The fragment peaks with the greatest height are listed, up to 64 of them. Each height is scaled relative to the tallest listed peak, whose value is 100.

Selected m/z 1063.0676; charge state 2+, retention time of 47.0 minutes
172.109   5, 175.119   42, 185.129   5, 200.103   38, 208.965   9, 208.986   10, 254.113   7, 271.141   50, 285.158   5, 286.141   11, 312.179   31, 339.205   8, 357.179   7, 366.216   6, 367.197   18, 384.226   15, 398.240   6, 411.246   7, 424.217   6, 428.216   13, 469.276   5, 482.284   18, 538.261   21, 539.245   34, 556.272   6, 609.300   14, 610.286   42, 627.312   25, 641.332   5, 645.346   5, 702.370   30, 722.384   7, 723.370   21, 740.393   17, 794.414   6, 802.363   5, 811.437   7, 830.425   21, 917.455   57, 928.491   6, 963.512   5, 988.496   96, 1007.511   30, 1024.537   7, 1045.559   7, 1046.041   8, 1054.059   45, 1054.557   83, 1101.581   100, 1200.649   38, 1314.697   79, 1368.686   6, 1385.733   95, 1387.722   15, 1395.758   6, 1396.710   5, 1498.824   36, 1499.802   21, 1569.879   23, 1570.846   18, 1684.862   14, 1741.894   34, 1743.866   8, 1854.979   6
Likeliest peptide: QAALGDALANVIASQGYAVHR
How sure: very strong
Modified residues: none | Monoisotopic mass: 2124.1076 Da | Precursor mass error: +6.1 ppm | Bond coverage: 19 of 20 | Protein: Arginine--tRNA ligase (argS, A0AAW3NKN2) | Protein positions: 156-176 | Neutral mass: 2124.121 Da | Stretches of unproven order: Q1-A2
Explained peaks:
172.109   5 = a2, 175.119   42 = y1, 185.129   5 = AL internal, 200.103   38 = b2, 208.965   9 = ?, 208.986   10 = ?, 254.113   7 = b3-NH3, 271.141   50 = b3, 285.158   5 = ANV internal, 286.141   11 = LGD internal, 312.179   31 = y2, 339.205   8 = ?, 357.179   7 = ALGD internal, 366.216   6 = b4-H2O, 367.197   18 = b4-NH3, 384.226   15 = b4, 398.240   6 = LANV internal, 411.246   7 = y3, 424.217   6 = b5-NH3, 428.216   13 = ?, 469.276   5 = ?, 482.284   18 = y4, 538.261   21 = b6-H2O, 539.245   34 = b6-NH3, 556.272   6 = b6, 609.300   14 = b7-H2O, 610.286   42 = b7-NH3, 627.312   25 = b7, 641.332   5 = ?, 645.346   5 = y5, 702.370   30 = y6, 722.384   7 = b8-H2O, 723.370   21 = b8-NH3, 740.393   17 = b8, 794.414   6 = b9-NH3, 802.363   5 = ?, 811.437   7 = b9, 830.425   21 = y7, 917.455   57 = y8, 928.491   6 = ?, 963.512   5 = y19^2+, 988.496   96 = y9, 1007.511   30 = b11-NH3, 1024.537   7 = b11, 1045.559   7 = ?, 1046.041   8 = ?, 1054.059   45 = prec-H2O^2+, 1054.557   83 = prec-NH3^2+, 1101.581   100 = y10, 1200.649   38 = y11, 1314.697   79 = y12, 1368.686   6 = y13-NH3, 1385.733   95 = y13, 1387.722   15 = ?, 1395.758   6 = ?, 1396.710   5 = ?, 1498.824   36 = y14, 1499.802   21 = ?, 1569.879   23 = ?, 1570.846   18 = ?, 1684.862   14 = y16, 1741.894   34 = y17, 1743.866   8 = ?, 1854.979   6 = y18

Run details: This one is from Burkholderia sp. H5.7(2011). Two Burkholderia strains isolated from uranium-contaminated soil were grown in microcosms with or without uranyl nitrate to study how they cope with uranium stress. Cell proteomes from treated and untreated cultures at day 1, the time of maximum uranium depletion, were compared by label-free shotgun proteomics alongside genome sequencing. The sample: strain: SRS-46; genome: SAMN08567954; material: cells; treatment: untreated (no uranium); dose: 0 µM uranium; time: 1 day; medium: 4 M medium with 0.04% yeast extract. For digestion, trypsin was used. The measurements were made on Q Exactive.